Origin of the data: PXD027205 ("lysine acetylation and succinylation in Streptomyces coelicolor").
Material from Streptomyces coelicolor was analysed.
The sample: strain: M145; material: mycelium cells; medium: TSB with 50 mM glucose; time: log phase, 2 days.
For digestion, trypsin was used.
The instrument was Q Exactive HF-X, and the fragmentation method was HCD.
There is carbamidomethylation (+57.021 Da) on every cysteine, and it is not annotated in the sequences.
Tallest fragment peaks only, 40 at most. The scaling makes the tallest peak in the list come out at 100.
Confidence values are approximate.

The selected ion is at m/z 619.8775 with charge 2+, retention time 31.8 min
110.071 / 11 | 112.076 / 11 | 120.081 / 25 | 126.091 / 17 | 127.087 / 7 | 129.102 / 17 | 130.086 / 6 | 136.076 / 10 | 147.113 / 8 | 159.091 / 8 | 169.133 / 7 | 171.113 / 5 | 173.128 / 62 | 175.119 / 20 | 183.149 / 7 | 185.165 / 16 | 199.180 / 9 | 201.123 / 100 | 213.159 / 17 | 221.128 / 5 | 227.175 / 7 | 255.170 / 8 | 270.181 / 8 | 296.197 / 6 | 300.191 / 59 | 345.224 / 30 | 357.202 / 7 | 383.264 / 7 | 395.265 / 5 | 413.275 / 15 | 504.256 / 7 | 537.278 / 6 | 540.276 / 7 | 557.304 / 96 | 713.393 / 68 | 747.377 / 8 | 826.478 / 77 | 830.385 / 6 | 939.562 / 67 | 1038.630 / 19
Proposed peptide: SLVLLK[+27.9949]PDAVR (confidence 90%)
Molecular formula: C56H99N15O16; Theoretical neutral mass: 1237.7394 Da; Intensity explained: 80%; Bonds covered: 7 of 10; Observed mass: 1237.740 Da; Stretches of unproven order: S1-L2, P7-D8, A9-V10
Interpreted peaks:
- 171.113: AV internal
- 173.128: a2
- 175.119: y1
- 185.165: LV-CO internal
- 199.180: LL-CO internal
- 201.123: b2
- 213.159: LV internal
- 227.175: LL internal
- 270.181: LK[+27.9949] internal
- 300.191: b3
- 345.224: y3
- 357.202: y6++
- 383.264: LLK[+27.9949] internal
- 395.265: b4-H2O
- 413.275: b4
- 540.276: y5-NH3
- 557.304: y5
- 713.393: y6
- 826.478: y7
- 939.562: y8
- 1038.630: y9